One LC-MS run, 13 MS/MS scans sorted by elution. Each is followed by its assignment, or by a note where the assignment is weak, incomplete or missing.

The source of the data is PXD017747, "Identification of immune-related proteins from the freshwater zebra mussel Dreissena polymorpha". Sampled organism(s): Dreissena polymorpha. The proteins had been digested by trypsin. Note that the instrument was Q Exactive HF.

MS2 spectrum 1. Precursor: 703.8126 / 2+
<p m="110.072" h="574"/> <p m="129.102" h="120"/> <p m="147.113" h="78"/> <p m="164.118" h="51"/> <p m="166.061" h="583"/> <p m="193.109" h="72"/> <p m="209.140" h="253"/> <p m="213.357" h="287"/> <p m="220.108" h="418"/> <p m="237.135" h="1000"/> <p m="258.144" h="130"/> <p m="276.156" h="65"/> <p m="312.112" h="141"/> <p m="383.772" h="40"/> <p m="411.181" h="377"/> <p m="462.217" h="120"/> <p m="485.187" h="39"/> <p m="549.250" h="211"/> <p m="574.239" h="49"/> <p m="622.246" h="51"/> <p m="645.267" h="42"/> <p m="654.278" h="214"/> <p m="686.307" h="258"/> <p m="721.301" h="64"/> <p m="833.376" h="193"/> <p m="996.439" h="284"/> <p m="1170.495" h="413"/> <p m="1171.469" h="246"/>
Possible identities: not identified

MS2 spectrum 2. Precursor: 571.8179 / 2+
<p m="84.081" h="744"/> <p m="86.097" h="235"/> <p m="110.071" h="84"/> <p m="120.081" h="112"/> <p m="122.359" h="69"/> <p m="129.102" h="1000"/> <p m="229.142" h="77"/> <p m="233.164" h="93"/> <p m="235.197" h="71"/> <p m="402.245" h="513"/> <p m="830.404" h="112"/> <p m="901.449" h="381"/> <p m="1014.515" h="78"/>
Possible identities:
#1 KLAAQNN[+0.9840]GIGR - 90%
PTMs: deamidation on N7 | Matched intensity: 58% | Bond coverage: 4 of 10
Peak annotations:
Imm-K-17	84.081
Imm-L/I	86.097
y4	402.245
y8	830.404
y9	901.449
y10	1014.515

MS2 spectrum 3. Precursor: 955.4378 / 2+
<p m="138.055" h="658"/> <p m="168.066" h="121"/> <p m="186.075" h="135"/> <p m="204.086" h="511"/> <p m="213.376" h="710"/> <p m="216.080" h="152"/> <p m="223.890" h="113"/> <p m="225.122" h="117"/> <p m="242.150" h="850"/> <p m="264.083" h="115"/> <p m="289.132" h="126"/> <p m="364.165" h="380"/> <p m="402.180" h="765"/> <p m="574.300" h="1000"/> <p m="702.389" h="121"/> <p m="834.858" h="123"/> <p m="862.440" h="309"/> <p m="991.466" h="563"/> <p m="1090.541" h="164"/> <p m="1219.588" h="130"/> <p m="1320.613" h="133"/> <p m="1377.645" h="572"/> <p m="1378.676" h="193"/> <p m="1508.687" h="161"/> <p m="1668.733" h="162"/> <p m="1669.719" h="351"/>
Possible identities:
#1 LQC[+57.0215]MGTEVEC[+57.0215]KPIGC[+57.0215]K - 75%
#2 something else - 25%
Peak annotations:
b2-17	225.122
b2	242.150
y2-18	289.132
y3	364.165
b3	402.180
y5	574.300
y6	702.389
y14(2+)	834.858
y7	862.440
y8	991.466
y9	1090.541
y10	1219.588
y11	1320.613
y12	1377.645
y13	1508.687
y14	1668.733

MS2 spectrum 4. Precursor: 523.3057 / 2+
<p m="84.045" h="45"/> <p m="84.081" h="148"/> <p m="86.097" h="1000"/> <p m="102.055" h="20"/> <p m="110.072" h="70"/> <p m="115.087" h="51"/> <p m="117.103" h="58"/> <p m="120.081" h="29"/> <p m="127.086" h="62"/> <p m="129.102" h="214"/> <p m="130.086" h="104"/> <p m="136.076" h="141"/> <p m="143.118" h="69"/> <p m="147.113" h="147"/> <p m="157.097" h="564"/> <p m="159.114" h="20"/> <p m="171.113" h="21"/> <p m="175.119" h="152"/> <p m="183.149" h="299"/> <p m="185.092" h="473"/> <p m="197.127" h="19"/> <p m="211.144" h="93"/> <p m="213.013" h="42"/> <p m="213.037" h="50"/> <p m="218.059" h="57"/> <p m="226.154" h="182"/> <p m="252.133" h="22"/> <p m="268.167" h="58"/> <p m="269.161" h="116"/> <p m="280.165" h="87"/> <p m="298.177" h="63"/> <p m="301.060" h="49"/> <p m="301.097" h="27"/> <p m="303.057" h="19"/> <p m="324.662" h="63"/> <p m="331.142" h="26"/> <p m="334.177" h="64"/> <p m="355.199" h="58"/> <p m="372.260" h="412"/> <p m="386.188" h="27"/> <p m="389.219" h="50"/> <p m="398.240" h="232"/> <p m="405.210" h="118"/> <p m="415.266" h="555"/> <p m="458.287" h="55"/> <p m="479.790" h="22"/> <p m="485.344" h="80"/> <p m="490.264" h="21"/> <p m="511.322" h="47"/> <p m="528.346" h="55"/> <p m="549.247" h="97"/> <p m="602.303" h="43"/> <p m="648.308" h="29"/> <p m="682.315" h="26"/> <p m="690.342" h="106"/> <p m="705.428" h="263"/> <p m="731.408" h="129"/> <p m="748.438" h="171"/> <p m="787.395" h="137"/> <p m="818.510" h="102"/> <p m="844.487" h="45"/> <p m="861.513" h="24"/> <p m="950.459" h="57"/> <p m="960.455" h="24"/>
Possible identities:
#1 SPIGYLPK[+43.0058]K - 90%
PTMs: carbamylation on K8 | Matched intensity: 65% | Bond coverage: 7 of 8
Peak annotations:
Imm-K-17	84.081
Imm-L/I	86.097
y1-18	129.102
y1-17	130.086
Imm-Y	136.076
int IG-28	143.118
y1	147.113
a2	157.097
int IG	171.113
int PI-28	183.149
b2	185.092
int PI	211.144
int PIG	268.167
int PK[+43.0058]	269.161
b3-18	280.165
b3	298.177
int IGY	334.177
b4	355.199
y3-17	398.240
y3	415.266
y8(2+)	479.790
y4-17	511.322
y4	528.346
y6-17	731.408
y6	748.438
y7-17	844.487
y7	861.513

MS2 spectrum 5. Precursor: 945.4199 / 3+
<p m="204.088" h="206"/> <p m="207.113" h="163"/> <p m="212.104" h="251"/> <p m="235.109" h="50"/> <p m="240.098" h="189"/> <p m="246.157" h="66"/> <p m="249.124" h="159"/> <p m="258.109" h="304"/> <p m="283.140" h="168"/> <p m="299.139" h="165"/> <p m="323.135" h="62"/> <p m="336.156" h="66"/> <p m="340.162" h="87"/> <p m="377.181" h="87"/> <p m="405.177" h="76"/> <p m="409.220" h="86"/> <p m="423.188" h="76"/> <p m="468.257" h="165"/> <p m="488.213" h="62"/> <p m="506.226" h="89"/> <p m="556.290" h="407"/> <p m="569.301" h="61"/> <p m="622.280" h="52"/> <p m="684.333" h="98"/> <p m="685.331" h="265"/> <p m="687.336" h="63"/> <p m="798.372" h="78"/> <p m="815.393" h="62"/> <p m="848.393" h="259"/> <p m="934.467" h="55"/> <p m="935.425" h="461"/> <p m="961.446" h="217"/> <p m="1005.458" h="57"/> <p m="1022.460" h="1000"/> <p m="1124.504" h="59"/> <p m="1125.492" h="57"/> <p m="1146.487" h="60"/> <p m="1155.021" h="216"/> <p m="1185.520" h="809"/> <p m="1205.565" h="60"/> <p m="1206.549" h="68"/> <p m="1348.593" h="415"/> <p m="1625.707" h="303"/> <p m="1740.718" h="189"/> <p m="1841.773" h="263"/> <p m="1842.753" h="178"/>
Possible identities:
#1 TSSFTPNAGKTDGGYYYSSYEFYAR picked at isotope +2 - 98%
PTMs: none | Matched intensity: 78% | Bond coverage: 14 of 24
Peak annotations:
int SF-28	207.113
int PN	212.104
int SF	235.109
y2	246.157
int FT	249.124
b3-18	258.109
int PNA	283.140
int SFT	336.156
int PNAG	340.162
b4-18	405.177
y3	409.220
b4	423.188
int PNAGK	468.257
b5-18	506.226
y4	556.290
int PNAGKT	569.301
y5	685.331
y6	848.393
y7	935.425
y8	1022.460
y20-17(2+)	1146.487
y20(2+)	1155.021
y9	1185.520
y10	1348.593
y13	1625.707
y14	1740.718
y15	1841.773

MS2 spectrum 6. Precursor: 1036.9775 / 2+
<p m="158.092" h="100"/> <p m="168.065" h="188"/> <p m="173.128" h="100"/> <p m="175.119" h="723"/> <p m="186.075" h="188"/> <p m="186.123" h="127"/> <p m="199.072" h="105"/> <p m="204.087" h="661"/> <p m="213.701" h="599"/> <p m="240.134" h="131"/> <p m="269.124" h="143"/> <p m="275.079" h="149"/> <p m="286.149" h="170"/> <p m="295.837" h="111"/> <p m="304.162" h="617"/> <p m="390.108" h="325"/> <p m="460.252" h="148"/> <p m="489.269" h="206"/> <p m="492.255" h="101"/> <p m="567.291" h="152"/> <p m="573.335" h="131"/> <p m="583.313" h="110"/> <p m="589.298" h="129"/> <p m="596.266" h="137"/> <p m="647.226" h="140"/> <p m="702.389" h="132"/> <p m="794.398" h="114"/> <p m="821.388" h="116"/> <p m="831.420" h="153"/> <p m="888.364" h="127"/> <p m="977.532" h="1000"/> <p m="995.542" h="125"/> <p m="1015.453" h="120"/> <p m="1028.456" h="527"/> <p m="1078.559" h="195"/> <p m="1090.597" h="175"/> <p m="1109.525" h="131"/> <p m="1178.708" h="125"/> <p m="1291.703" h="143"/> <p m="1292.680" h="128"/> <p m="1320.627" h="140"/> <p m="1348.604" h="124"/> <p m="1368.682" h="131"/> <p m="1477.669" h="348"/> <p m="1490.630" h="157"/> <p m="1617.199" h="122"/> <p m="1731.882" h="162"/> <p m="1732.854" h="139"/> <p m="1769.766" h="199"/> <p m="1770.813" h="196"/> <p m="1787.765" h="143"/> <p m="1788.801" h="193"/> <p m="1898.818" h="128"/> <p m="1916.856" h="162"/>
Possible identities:
#1 REPLSPTC[+57.0215]MLYEYEER - 85%
#2 something else - 15%
PTMs: carbamidomethylation on C8 | Matched intensity: 34% | Bond coverage: 8 of 15 | Peptide ends: one end was not made by the enzyme
Peak annotations:
y1-17	158.092
y1	175.119
b2-17	269.124
b2	286.149
y2	304.162
b5	583.313
y4	596.266
y6	888.364
precursor-17(2+)	1028.456
b11	1348.604
b12	1477.669
y11	1490.630
b14	1769.766
y14	1787.765
b15	1898.818
y15	1916.856

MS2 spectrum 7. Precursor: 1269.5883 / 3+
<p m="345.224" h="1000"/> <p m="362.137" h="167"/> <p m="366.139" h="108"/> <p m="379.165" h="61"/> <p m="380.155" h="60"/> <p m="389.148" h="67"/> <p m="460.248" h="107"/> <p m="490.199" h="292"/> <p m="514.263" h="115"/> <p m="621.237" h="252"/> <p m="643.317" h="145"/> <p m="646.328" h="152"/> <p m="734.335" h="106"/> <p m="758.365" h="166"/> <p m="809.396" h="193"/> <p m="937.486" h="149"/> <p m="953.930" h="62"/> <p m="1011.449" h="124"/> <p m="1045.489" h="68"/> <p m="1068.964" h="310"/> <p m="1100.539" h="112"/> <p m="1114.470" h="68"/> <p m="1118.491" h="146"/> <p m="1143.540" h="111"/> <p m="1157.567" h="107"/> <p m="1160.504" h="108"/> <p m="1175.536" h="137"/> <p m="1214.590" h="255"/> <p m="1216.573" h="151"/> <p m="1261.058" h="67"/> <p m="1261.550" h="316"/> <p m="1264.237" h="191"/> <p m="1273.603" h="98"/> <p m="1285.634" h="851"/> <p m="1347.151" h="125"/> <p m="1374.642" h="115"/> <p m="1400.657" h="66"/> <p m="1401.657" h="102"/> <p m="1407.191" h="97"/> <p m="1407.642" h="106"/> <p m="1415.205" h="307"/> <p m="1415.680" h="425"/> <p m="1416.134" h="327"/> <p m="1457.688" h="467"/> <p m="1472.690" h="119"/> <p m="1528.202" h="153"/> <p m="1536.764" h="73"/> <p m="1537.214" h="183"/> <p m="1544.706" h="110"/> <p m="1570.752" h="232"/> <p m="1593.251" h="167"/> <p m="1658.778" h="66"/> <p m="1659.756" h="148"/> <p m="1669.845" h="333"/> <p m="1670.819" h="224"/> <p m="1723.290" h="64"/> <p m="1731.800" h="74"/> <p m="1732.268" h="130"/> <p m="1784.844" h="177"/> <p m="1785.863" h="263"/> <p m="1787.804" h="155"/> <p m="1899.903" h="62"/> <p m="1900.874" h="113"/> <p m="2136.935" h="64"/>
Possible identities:
#1 TMEQMIQDHFLFRNDDDVLGDAGGYKYWDIGR picked at isotope +1 - 99%
PTMs: none | Matched intensity: 66% | Bond coverage: 24 of 31
Peak annotations:
y3	345.224
b3	362.137
int MEQ	389.148
y4	460.248
b4	490.199
b5	621.237
y11(2+)	643.317
y5	646.328
b6	734.335
y6	809.396
y7	937.486
b15(2+)	953.930
b16(2+)	1011.449
b17(2+)	1068.964
y8	1100.539
b9	1114.470
b18(2+)	1118.491
y9	1157.567
y10	1214.590
y21(2+)	1216.573
b21(2+)	1261.058
b10	1261.550
y11	1285.634
b11	1374.642
y12	1400.657
y12 13C	1401.657
y13	1457.688
y25(2+)	1472.690
y26-17(2+)	1528.202
y14	1570.752
y27(2+)	1593.251
y28(2+)	1658.778
b13-18	1659.756
y15	1669.845
y16	1784.844
b30(2+)	1787.804
y17	1899.903
b17	2136.935

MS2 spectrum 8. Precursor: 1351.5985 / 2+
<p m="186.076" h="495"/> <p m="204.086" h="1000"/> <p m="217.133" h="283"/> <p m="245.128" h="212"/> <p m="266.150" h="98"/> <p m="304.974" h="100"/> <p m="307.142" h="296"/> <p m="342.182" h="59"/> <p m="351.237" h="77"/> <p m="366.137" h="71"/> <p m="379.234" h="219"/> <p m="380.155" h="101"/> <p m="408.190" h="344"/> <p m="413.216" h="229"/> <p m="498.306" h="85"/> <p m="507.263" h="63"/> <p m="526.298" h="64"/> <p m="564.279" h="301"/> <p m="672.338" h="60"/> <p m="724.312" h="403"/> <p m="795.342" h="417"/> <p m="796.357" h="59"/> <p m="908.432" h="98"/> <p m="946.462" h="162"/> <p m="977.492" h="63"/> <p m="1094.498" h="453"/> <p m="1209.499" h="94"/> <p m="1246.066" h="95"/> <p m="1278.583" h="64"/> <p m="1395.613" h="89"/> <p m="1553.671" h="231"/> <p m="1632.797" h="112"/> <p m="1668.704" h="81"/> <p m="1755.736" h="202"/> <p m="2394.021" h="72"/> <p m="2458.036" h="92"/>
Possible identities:
#1 FPPAIM[+15.9949]C[+57.0215]LSDGTWDGEIAC[+57.0215]GVTC[+57.0215]K picked at isotope +1 - 99%
PTMs: oxidation on M6, carbamidomethylation on C7, carbamidomethylation on C19 and carbamidomethylation on C23 | Matched intensity: 63% | Bond coverage: 16 of 23
Peak annotations:
a2	217.133
b2	245.128
int PPA	266.150
y2	307.142
b3	342.182
int PPAI	379.234
y3	408.190
b4	413.216
a5	498.306
y4	507.263
b5	526.298
y5	564.279
y6	724.312
y7	795.342
y8	908.432
b8	946.462
y10	1094.498
y12	1395.613
y14	1553.671
y15	1668.704
y16	1755.736

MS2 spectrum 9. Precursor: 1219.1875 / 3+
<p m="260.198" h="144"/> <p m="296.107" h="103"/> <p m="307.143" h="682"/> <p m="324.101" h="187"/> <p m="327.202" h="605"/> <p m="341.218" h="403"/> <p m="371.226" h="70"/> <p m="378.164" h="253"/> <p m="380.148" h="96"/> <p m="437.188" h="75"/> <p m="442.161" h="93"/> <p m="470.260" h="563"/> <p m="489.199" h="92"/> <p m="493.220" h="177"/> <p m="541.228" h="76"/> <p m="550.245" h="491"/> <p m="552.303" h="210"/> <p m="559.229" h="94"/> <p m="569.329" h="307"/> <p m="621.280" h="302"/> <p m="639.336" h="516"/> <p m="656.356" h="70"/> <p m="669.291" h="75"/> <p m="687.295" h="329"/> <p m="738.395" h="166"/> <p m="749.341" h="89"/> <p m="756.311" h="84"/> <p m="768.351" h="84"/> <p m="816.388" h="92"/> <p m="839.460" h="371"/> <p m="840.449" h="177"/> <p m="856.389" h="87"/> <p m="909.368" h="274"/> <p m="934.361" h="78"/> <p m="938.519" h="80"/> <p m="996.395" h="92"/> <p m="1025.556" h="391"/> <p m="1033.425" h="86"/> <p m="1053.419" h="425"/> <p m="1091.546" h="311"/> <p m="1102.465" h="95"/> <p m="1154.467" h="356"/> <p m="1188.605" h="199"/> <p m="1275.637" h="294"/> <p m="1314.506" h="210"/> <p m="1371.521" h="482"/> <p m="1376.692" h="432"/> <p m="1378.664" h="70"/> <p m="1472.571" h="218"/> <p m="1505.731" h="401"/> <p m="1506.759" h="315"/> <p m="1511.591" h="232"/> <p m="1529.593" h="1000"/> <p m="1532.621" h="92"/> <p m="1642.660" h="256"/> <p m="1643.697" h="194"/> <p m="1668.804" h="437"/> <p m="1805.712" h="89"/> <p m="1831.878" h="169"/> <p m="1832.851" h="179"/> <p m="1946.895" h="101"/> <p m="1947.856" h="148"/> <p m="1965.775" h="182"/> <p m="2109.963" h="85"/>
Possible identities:
#1 NILEVSC[+57.0215]PM[+15.9949]GC[+57.0215]LQSVC[+57.0215]FIGTGC[+57.0215]TGSC[+57.0215]QAGWC[+57.0215]K picked at isotope +2 - 95%
PTMs: carbamidomethylation on C7, oxidation on M9, carbamidomethylation on C11, carbamidomethylation on C16, carbamidomethylation on C22, carbamidomethylation on C26 and carbamidomethylation on C31 | Matched intensity: 49% | Bond coverage: 19 of 31
Peak annotations:
y2	307.143
b3	341.218
b4	470.260
y3	493.220
y4	550.245
b5-17	552.303
b5	569.329
y5	621.280
b6-17	639.336
b6	656.356
y6	749.341
b7	816.388
y7	909.368
y8	996.395
y9	1053.419
y10	1154.467
y11	1314.506
y12	1371.521
y13	1472.571
y14-18	1511.591
y14	1529.593
y15	1642.660

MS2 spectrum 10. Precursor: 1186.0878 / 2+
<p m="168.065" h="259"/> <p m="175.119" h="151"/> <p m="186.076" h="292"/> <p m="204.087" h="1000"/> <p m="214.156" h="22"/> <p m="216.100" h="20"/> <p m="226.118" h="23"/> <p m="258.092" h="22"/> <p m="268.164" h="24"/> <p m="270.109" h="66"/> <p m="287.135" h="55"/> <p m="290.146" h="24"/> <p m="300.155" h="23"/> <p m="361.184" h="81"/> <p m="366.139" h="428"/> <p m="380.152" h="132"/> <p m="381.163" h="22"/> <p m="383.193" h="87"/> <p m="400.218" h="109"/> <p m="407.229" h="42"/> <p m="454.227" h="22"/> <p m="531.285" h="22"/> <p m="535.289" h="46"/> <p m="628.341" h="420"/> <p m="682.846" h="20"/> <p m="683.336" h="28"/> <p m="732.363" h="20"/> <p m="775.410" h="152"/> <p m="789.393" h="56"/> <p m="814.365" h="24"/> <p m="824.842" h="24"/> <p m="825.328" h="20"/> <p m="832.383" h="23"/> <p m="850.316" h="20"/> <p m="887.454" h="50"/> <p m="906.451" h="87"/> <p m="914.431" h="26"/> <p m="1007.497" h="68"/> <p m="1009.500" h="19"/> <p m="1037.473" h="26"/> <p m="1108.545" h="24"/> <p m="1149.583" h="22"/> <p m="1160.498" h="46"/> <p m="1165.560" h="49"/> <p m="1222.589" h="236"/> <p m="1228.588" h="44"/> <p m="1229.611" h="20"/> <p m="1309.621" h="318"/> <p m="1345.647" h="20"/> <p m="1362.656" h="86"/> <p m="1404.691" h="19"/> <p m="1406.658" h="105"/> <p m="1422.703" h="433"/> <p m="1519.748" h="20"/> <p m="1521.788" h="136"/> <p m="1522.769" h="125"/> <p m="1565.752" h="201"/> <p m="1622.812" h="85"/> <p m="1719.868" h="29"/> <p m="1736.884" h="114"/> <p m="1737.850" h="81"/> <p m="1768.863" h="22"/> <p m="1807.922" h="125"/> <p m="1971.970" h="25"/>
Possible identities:
#1 KDLWSNVVMSGGSTMFPGIADR picked at isotope +3 - 75%
#2 KDLWSN[+0.9840]VVMSGGSTMFPGIADR picked at isotope +2 - 10%
#3 something else - 15%
Peak annotations for the first candidate:
y1	175.119
b2-18	226.118
y2	290.146
y3	361.184
y5	531.285
y6	628.341
y7	775.410
y8	906.451
y9	1007.497

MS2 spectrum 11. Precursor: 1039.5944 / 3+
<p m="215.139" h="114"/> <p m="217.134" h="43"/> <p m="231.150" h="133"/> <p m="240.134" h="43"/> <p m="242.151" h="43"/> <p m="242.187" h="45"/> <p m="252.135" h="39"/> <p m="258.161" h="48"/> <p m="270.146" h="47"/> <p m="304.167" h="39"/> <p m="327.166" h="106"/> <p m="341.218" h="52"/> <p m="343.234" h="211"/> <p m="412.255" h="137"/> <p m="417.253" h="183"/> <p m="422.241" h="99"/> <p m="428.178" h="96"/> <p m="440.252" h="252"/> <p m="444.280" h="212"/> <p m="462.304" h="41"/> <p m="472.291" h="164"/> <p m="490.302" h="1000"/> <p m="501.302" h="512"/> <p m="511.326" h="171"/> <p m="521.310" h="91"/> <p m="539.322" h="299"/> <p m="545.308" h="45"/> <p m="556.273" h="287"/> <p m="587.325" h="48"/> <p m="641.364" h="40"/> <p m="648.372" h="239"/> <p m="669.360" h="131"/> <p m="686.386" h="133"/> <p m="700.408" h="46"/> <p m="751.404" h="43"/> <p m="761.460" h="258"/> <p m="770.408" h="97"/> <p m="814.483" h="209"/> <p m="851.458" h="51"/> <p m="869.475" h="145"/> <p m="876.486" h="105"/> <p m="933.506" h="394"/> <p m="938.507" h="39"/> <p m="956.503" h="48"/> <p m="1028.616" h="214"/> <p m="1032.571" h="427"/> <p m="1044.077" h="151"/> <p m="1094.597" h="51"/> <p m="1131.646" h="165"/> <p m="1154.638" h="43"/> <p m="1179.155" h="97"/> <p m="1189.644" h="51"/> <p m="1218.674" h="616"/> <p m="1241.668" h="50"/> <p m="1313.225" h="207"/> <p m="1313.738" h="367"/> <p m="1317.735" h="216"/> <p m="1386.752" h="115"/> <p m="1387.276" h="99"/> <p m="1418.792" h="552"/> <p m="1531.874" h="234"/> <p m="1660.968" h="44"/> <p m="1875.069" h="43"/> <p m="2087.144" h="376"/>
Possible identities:
#1 TIKFPTAGLVPDSQKITVSVVGDLFGPSLK picked at isotope +2 - 99%
PTMs: none | Matched intensity: 78% | Bond coverage: 17 of 29
Peak annotations:
b2	215.139
y5-18(2+)	242.151
y2-18	242.187
int PTA-18	252.135
int PTA	270.146
int PTAG	327.166
int AGLV	341.218
b3	343.234
int PDSQ	428.178
int PTAGL	440.252
y4	444.280
b4-18	472.291
b4	490.302
y5	501.302
int PTAGLV	539.322
int PDSQK	556.273
y6	648.372
int PDSQKI	669.360
y7	761.460
y8	876.486
y9	933.506
b10	1028.616
y10	1032.571
y20(2+)	1044.077
y11	1131.646
y12	1218.674
y26(2+)	1313.225
y26(2+) 13C	1313.738
y13	1317.735
y27(2+)	1386.752
y14	1418.792
y15	1531.874
y18	1875.069
y20	2087.144

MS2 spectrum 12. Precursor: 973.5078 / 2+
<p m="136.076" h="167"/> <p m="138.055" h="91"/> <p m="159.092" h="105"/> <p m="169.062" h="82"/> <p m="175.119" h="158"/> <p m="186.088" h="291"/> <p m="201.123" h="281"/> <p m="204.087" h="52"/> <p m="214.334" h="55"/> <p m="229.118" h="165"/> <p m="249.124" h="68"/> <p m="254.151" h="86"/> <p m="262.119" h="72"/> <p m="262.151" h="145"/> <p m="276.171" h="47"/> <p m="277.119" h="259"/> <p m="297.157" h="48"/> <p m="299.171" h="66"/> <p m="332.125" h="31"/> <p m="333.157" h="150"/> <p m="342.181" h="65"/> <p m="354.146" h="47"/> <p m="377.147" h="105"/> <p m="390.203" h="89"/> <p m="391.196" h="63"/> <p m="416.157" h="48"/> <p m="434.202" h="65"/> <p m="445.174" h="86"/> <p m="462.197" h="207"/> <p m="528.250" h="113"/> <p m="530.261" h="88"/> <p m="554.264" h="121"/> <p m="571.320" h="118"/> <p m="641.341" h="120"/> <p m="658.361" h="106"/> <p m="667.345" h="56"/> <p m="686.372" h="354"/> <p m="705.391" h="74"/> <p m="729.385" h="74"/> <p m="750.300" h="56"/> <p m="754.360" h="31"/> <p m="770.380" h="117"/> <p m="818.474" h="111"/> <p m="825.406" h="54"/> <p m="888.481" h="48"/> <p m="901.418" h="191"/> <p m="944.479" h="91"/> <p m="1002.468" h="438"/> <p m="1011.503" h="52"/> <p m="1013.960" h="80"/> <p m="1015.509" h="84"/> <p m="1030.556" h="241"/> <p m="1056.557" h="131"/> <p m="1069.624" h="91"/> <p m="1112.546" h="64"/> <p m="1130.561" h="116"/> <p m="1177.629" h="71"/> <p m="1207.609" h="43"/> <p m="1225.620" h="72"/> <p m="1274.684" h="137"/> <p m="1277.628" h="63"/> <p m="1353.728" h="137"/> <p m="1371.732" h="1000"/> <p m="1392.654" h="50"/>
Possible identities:
#1 GQFEIPPFPDLGTWTIK - 75%
#2 something else - 25%
Peak annotations:
Imm-W	159.092
b2-17	169.062
b2	186.088
b3	333.157
int PPF	342.181
int FEI	390.203
a4	434.202
b4-17	445.174
b4	462.197
int PPFPD	554.264
int PPFPDL	667.345
y12(2+)	686.372
y6	705.391
y7	818.474
y9	1030.556
y10	1177.629
y11	1274.684
y12-18	1353.728
y12	1371.732

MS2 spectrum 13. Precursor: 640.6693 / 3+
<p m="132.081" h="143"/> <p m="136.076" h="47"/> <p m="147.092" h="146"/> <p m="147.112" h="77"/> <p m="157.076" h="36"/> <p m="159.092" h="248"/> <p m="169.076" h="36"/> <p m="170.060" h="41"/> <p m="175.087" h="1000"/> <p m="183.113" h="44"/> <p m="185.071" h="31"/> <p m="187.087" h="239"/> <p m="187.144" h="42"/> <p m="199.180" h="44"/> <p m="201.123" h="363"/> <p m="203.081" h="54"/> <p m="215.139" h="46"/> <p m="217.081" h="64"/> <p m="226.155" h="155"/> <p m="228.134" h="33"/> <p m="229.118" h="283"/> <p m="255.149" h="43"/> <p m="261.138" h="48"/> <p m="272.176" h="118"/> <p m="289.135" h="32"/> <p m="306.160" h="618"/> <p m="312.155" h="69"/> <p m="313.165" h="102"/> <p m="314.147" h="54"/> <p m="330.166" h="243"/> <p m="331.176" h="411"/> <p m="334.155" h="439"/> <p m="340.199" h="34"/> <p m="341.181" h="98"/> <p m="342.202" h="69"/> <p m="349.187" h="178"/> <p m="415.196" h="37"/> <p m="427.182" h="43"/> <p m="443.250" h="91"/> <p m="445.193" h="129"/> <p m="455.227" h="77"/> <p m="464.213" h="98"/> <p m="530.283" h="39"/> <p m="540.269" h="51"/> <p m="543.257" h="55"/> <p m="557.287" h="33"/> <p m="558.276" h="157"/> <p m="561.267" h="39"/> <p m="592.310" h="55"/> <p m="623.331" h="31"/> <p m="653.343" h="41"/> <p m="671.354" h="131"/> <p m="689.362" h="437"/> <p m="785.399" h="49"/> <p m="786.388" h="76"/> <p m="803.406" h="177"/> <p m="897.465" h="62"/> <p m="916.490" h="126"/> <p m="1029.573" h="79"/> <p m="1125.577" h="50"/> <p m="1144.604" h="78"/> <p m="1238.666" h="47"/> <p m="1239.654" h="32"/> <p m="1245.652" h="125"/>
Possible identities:
#1 FWLDITDLLNPKDW[+15.9949]K - 65%
#2 FWIDITDLLNPKDW[+15.9949]K - 25%
Peak annotations for the first candidate:
y1	147.112
Imm-W	159.092
a2	306.160
int DIT-18	312.155
int DIT	330.166
y2-18	331.176
b2	334.155
int NPK	340.199
int PKD	341.181
int LDI	342.202
y2	349.187
int WLD	415.196
int LDIT	443.250
int DITD	445.193
int NPKD	455.227
y3	464.213
int PKDW[+15.9949]	543.257
y4	592.310
y10(2+)	623.331
y5-18	671.354
y5	689.362
y6-18	785.399
y6	803.406
y7	916.490
y8	1029.573
y9	1144.604
y10	1245.652